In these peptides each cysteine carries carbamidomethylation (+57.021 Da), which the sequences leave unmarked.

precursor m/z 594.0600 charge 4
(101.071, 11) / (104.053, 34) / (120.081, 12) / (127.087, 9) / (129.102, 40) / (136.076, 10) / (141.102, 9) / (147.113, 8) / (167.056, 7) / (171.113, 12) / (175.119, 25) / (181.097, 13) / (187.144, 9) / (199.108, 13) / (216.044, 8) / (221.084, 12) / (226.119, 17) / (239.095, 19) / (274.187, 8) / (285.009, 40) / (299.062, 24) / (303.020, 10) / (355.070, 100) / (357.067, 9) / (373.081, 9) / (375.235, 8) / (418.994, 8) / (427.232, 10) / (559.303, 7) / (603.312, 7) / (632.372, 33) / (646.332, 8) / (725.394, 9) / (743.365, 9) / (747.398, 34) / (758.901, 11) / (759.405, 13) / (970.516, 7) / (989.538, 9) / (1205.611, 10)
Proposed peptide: (+42.01)-M(+15.99)PSGKVAQPTITDNKDGTVTVR (90%)
PTMs: acetylation on the N-terminus and oxidation on M1
Molecular formula: C99H169N29O36S
Calculated mass: 2372.2006 Da
Error: +4.3 ppm
Share of listed intensity explained: 31%
Organism: Homo sapiens
Stretches of unproven order: M1-Q8, P9-I11, T12-D13, N14-K15, G17-V19
Peak labels:
747.398 y7
104.053 imm(M)
632.372 y6
175.119 y1
759.405 y14++ isotope
758.901 y14++
101.071 imm(Q)
1205.611 y11
989.538 y9
375.235 y3
274.187 y2
603.312 y11++

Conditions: Source organism: Homo sapiens. Conditions of this sample: material: peripheral blood mononuclear cells; treatment: untreated control; extract: nuclear proteins; method: Q Exactive LC-MS/MS. The protease here was trypsin. Precursors were fragmented using HCD.